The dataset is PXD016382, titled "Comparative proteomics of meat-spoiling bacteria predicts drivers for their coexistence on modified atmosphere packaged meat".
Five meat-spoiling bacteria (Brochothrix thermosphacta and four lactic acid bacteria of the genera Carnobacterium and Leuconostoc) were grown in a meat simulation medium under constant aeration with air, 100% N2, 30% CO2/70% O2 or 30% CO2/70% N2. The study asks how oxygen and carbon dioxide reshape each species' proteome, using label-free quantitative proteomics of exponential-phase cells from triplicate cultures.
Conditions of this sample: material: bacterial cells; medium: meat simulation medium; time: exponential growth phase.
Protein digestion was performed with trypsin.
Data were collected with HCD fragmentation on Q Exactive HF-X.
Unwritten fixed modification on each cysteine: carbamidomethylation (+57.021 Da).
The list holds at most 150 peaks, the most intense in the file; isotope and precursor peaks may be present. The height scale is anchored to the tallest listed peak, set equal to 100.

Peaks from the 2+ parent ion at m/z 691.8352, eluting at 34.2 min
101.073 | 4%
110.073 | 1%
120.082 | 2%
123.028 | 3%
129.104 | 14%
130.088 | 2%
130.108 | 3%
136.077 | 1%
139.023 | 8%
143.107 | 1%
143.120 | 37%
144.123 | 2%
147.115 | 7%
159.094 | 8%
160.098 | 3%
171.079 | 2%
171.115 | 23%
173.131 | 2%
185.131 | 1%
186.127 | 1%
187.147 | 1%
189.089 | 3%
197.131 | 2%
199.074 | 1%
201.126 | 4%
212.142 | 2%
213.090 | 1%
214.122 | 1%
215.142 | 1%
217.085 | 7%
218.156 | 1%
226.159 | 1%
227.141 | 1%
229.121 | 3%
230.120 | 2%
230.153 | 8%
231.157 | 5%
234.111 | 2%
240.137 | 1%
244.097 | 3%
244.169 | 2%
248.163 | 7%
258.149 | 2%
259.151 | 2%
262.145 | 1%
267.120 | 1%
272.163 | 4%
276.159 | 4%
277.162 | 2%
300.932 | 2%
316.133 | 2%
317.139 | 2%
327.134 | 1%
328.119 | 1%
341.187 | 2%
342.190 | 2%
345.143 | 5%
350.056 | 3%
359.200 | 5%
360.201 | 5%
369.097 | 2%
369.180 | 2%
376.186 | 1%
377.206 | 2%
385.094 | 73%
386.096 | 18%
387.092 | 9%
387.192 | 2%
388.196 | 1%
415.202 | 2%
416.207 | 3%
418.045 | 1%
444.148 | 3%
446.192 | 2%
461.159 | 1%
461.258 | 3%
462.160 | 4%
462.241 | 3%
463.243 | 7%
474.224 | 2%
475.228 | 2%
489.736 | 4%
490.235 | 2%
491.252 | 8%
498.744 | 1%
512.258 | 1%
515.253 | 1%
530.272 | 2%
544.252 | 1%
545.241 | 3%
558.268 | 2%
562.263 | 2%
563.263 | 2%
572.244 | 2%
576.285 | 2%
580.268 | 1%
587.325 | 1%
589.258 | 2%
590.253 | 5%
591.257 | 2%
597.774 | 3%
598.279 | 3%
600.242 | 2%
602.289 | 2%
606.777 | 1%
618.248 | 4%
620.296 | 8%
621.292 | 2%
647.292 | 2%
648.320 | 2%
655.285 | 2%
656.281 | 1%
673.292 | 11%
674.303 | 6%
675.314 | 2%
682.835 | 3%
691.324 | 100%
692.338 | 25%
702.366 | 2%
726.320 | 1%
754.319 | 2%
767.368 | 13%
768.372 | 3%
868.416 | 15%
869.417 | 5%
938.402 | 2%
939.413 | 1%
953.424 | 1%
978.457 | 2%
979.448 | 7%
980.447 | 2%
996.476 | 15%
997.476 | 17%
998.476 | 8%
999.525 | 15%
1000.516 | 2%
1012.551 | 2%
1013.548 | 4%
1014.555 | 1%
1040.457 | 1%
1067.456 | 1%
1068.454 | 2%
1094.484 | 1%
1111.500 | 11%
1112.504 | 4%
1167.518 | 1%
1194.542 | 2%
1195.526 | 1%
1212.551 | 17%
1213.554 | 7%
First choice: AVTDQTFENETK
Reliability: almost certain, 99%
Modifications: none
Precursor error: +14.2 ppm
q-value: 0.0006
Organism: Carnobacterium divergens
Precursor neutral mass: 1381.656 Da
Residues the ladder does not order: A1-V2
Interpreted peaks: a2 143.120, b2 171.115, y8 M+1 997.476, y10 1212.551, y7 868.416, y8 996.476, y1-H2O 129.104, y6 767.368, y9 1111.500, y5 620.296, y2-H2O 230.153, y8 M+2 998.476, y4 491.252, y10 M+1 1213.554, int. TD 217.085, y2 248.163, y8-NH3 979.448, y1 147.115, y3-H2O 359.200, int. TDQ 345.143, y7 M+1 869.417, int. VT 201.126, b3 272.163, y8-H2O++ 489.736, imm Q 101.073, y9 M+1 1112.504, y6 M+1 768.372, y10-H2O++ 597.774, p-H2O++ 682.835, y1-H2O M+1 130.108, y10-H2O++ M+1 598.279, int. TD-CO 189.089, int. DQ 244.097, a3 244.169, int. TDQT 446.192, y10-H2O 1194.542, b4 387.192, y8-NH3 M+1 980.447, y8-H2O 978.457, b4-H2O 369.180, y1-NH3 130.088, y4-NH3 474.224, y8-H2O++ M+1 490.235, imm F 120.082, int. VT-CO 173.131, y3 377.206, y5-H2O 602.289, a2 M+1 144.123, y10-NH3 1195.526, int. TDQ-H2O 327.134, y9-NH3 1094.484, b4 M+1 388.196, y10++ 606.777, y8++ 498.744, b5 515.253, int. TD-H2O 199.074